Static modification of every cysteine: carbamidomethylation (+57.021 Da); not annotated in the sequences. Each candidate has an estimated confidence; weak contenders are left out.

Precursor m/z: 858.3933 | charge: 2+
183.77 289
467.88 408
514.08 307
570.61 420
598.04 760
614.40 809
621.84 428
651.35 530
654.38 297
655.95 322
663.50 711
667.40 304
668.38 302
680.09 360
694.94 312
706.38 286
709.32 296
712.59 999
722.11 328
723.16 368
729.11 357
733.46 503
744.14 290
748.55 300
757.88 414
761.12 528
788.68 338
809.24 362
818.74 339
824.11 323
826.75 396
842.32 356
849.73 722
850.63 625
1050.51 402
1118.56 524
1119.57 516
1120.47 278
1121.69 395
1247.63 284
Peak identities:
m/z 1118.56: y9
m/z 1247.63: y10 +E
m/z 598.04: b5
m/z 842.32: b7 +PM(ox)
m/z 849.73: p-H2O 2+
Interpretation: DPQQEPM(ox)EEIENLK
ID confidence: 0.90
PTMs: oxidation on M7; Molecular formula: C71H114N18O29S; Precursor error: +0.0 ppm; Explained intensity: 15%; Bonds covered: 3 of 13; Protein: Pericentriolar material 1 protein (PCM1, Q15154); Location: 264-277; Taxon: Homo sapiens; Residues whose order the peaks leave open: D1-Q4, P6-M7, E8-K14

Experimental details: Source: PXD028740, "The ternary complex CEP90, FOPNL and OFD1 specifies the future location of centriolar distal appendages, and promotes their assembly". The sample was prepared from Homo sapiens. Cleaved with trypsin. The instrument was Orbitrap Fusion, and the fragmentation method was CID. Fragment masses are of low resolution, good to about 0.5 m/z.